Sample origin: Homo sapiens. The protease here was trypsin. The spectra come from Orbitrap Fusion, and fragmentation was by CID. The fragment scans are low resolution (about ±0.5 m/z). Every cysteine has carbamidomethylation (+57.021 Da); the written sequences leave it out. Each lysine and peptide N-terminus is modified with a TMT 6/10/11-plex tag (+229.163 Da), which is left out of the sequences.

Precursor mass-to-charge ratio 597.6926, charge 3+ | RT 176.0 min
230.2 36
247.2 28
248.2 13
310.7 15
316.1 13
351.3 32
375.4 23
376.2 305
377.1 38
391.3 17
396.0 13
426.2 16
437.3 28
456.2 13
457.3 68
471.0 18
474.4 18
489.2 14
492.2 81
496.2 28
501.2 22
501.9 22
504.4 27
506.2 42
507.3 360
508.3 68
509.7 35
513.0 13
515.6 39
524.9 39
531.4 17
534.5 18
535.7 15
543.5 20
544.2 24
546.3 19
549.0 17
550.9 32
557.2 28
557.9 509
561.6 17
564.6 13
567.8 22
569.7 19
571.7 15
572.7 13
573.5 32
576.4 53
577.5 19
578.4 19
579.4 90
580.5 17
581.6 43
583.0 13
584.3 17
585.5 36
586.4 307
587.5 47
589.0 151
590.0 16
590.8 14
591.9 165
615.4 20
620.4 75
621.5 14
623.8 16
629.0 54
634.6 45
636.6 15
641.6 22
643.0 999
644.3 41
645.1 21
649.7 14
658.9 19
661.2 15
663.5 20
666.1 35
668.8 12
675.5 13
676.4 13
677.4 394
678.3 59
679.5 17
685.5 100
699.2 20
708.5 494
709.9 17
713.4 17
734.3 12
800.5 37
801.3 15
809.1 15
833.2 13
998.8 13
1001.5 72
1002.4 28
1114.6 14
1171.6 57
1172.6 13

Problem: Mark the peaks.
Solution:
mz,ion
376.2,y1
377.1,y1 iso1
492.2,b7-H2O(2+)
496.2,y7(2+)
507.3,y2
508.3,y2 iso1
557.9,b8(2+)
586.4,b3 or b9(2+)
591.9,precursor-H2O(3+)
620.4,y3
621.5,y3 iso1
643.0,b10(2+)
677.4,y4
678.3,y4 iso1
708.5,b11(2+)
800.5,b5
801.3,b5 iso1
1001.5,b7
1002.4,b7 iso1
1171.6,b9
1172.6,b9 iso1

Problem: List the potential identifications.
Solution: GWLTISNIGIMK - firm

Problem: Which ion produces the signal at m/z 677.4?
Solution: m/z 677.4 = y4; the last 4 residues (GIMK), charge 1+.

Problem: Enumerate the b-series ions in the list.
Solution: b5, b7, b8, b9, b10 and b11.